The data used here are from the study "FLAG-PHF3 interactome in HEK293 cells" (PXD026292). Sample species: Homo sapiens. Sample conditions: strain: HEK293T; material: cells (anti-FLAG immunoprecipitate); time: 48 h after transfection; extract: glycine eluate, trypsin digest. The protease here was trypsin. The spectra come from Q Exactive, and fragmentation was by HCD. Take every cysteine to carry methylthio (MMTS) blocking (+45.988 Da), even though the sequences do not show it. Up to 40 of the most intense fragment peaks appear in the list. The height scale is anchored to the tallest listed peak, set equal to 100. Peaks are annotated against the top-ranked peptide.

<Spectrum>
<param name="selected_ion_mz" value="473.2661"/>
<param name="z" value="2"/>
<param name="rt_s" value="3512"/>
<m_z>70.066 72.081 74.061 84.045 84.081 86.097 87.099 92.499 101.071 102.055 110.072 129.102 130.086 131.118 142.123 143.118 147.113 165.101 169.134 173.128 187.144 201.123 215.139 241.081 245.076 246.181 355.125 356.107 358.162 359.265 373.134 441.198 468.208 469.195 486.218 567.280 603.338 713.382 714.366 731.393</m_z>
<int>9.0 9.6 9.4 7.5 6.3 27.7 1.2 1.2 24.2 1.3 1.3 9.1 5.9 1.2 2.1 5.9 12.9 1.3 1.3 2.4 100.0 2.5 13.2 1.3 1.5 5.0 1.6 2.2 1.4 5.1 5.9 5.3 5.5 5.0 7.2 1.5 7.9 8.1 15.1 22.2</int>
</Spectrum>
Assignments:
| m/z | ion |
|---|---|
| 72.081 | immonium V |
| 74.061 | a1 |
| 84.045 | immonium E-H2O |
| 84.081 | immonium K-NH3 |
| 86.097 | immonium L/I |
| 87.099 | immonium L/I isotope |
| 101.071 | immonium Q |
| 102.055 | immonium E |
| 129.102 | y1-H2O |
| 130.086 | y1-NH3 |
| 147.113 | y1 |
| 187.144 | a2 |
| 215.139 | b2 |
| 245.076 | ED internal |
| 246.181 | y2 |
| 355.125 | QED-H2O internal |
| 358.162 | EDL internal |
| 359.265 | y3 |
| 373.134 | QED internal |
| 486.218 | LQED internal |
| 603.338 | y5 |
| 713.382 | y6-H2O |
| 714.366 | y6-NH3 |
| 731.393 | y6 |
Best match: TLQEDLVK [99%]
Cleavages seen: 5 of 7
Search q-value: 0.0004
Protein match: DNA-directed RNA polymerase II subunit RPB1 (POLR2A, P24928)
Taxon: Homo sapiens
Neutral mass: 944.518 Da
Stretches of unproven order: T1-L2, E4-D5